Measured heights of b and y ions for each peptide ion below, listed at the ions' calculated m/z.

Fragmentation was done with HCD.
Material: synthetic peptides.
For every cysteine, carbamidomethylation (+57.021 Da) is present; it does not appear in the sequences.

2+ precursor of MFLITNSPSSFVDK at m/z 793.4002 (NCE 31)
147.113 : 21 [y(1)]
262.140 : 13 [y(2)]
279.116 : 100 [b(2)]
361.208 : 13 [y(3)]
392.200 : 59 [b(3)]
508.277 : 9 [y(4)]
541.262 : 1 [y(10)(2+)]
595.309 : 7 [y(5)]
606.332 : 4 [b(5)]
654.346 : 3 [y(12)(2+)]
682.341 : 8 [y(6)]
720.375 : 1 [b(6)]
779.393 : 26 [y(7)]
807.407 : 3 [b(7)]
866.425 : 17 [y(8)]
980.468 : 22 [y(9)]
1081.516 : 50 [y(10)]
1194.600 : 20 [y(11)]
1307.684 : 14 [y(12)]
1454.753 : 1 [y(13)]

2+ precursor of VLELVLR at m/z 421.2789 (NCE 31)
175.119 : 16 [y(1)]
213.160 : 32 [b(2)]
250.681 : 1 [y(4)(2+)]
288.203 : 6 [y(2)]
342.202 : 6 [b(3)]
371.745 : 1 [y(6)(2+)]
387.271 : 12 [y(3)]
455.286 : 2 [b(4)]
500.355 : 34 [y(4)]
554.355 : 1 [b(5)]
629.398 : 100 [y(5)]
742.482 : 27 [y(6)]

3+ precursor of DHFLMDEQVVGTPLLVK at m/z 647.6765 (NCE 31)
127.050 : 2 [b(2)(2+)]
147.113 : 42 [y(1)]
246.181 : 16 [y(2)]
253.093 : 41 [b(2)]
285.205 : 4 [y(5)(2+)]
359.265 : 16 [y(3)]
380.160 : 10 [b(6)(2+)]
400.162 : 38 [b(3)]
444.681 : 8 [b(7)(2+)]
513.246 : 72 [b(4)]
558.245 : 9 [b(9)(2+)]
569.402 : 37 [y(5)]
644.286 : 43 [b(5)]
670.450 : 15 [y(6)]
727.471 : 100 [y(7)]
759.313 : 72 [b(6)]
826.540 : 98 [y(8)]
848.424 : 7 [b(15)(2+)]
888.356 : 34 [b(7)]
925.608 : 8 [y(9)]
1016.414 : 59 [b(8)]
1053.667 : 4 [y(10)]
1115.483 : 12 [b(9)]
1214.551 : 2 [b(10)]

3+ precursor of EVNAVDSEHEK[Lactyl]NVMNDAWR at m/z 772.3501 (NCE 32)
175.119 : 73 [y(1)]
229.118 : 63 [b(2)]
331.156 : 9 [y(5)(2+)]
343.161 : 50 [b(3)]
361.198 : 14 [y(2)]
414.198 : 61 [b(4)]
432.235 : 79 [y(3)]
513.267 : 9 [b(5)]
547.262 : 15 [y(4)]
661.305 : 38 [y(5)]
736.341 : 59 [y(11)(2+)]
792.346 : 95 [y(6)]
844.368 : 49 [b(8)]
844.378 : 49 [y(13)(2+)]
891.414 : 80 [y(7)]
901.892 : 100 [y(14)(2+)]
942.407 : 27 [b(16)(2+)]
951.426 : 81 [y(15)(2+)]
977.926 : 5 [b(17)(2+)]
986.945 : 27 [y(16)(2+)]
1005.457 : 33 [y(8)]
1043.966 : 82 [y(17)(2+)]
1093.500 : 10 [y(18)(2+)]
1205.573 : 56 [y(9)]
1310.586 : 6 [b(11)]
1334.616 : 30 [y(10)]

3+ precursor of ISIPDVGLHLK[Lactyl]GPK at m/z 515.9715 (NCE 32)
147.113 : 7 [y(1)]
151.097 : 2 [y(3)(2+)]
201.123 : 30 [b(2)]
244.166 : 8 [y(2)]
301.187 : 15 [y(3)]
314.207 : 5 [b(3)]
376.227 : 3 [y(6)(2+)]
432.769 : 2 [y(7)(2+)]
461.279 : 4 [y(8)(2+)]
466.764 : 1 [b(9)(2+)]
501.303 : 10 [y(4)]
510.814 : 23 [y(9)(2+)]
526.287 : 1 [b(5)]
568.327 : 7 [y(10)(2+)]
614.387 : 9 [y(5)]
616.854 : 100 [y(11)(2+)]
623.364 : 1 [b(11)(2+)]
625.356 : 1 [b(6)]
673.396 : 8 [y(12)(2+)]
716.912 : 3 [y(13)(2+)]
751.446 : 11 [y(6)]
864.530 : 2 [y(7)]
921.552 : 16 [y(8)]
932.520 : 3 [b(9)]
1020.620 : 7 [y(9)]
1045.604 : 1 [b(10)]
1135.647 : 6 [y(10)]
1232.700 : 4 [y(11)]

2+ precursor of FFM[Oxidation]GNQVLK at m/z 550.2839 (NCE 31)
147.113 : 68 [y(1)]
244.166 : 1 [y(4)(2+)]
260.197 : 37 [y(2)]
295.144 : 31 [b(2)]
359.265 : 13 [y(3)]
403.215 : 8 [y(7)(2+)]
442.180 : 9 [b(3)]
476.750 : 36 [y(8)(2+)]
487.324 : 9 [y(4)]
499.201 : 1 [b(4)]
613.244 : 3 [b(5)]
658.388 : 96 [y(6)]
741.302 : 6 [b(6)]
805.424 : 100 [y(7)]
840.371 : 4 [b(7)]
952.492 : 17 [y(8)]
953.455 : 1 [b(8)]